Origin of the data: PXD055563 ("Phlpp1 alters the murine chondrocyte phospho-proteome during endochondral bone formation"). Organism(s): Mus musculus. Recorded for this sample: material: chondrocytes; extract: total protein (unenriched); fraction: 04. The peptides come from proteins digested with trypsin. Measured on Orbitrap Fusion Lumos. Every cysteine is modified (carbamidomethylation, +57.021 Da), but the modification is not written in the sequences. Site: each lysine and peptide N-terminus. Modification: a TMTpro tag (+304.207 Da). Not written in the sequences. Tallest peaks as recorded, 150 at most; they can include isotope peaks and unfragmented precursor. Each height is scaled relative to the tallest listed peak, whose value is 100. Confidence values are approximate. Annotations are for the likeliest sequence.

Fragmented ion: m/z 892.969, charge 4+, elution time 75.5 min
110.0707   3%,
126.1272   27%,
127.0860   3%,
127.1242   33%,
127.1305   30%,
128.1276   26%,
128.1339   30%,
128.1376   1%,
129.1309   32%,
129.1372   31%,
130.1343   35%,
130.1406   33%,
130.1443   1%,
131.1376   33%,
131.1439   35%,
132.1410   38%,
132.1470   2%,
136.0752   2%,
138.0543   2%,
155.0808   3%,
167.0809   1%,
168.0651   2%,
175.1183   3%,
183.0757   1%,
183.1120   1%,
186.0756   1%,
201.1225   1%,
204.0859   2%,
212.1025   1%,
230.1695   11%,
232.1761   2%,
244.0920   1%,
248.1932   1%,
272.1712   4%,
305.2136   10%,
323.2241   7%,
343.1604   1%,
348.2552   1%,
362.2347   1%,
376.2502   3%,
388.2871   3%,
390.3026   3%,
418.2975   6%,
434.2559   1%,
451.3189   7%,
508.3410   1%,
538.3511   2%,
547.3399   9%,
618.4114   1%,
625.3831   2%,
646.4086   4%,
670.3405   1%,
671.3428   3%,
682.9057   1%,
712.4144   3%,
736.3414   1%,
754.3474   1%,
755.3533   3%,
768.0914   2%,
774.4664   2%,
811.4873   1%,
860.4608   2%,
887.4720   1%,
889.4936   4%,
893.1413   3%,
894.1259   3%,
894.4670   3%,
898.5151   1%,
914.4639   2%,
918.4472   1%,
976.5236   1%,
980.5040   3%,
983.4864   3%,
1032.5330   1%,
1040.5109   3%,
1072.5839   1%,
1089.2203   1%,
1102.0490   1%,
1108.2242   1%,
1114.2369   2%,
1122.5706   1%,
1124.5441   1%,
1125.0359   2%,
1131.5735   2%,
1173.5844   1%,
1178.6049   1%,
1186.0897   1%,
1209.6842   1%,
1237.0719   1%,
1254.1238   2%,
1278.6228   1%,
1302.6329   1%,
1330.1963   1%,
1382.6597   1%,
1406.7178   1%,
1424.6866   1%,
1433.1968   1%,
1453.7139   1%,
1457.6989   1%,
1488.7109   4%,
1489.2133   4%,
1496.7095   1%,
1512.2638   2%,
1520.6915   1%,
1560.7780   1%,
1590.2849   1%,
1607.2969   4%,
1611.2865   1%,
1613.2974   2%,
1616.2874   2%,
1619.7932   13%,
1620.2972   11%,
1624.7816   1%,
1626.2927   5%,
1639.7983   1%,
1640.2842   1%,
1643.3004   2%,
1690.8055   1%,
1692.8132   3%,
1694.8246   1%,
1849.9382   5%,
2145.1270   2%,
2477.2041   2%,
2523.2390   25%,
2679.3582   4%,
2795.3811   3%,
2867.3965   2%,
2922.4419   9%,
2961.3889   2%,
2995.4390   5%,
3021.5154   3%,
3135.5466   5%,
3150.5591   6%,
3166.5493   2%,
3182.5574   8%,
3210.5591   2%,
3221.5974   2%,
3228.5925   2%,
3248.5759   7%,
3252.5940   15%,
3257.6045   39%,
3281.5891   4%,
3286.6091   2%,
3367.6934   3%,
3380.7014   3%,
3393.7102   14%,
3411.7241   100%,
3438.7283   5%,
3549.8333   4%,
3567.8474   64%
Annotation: no assignments
Peptide call: none found
Neutral mass: 3567.847 Da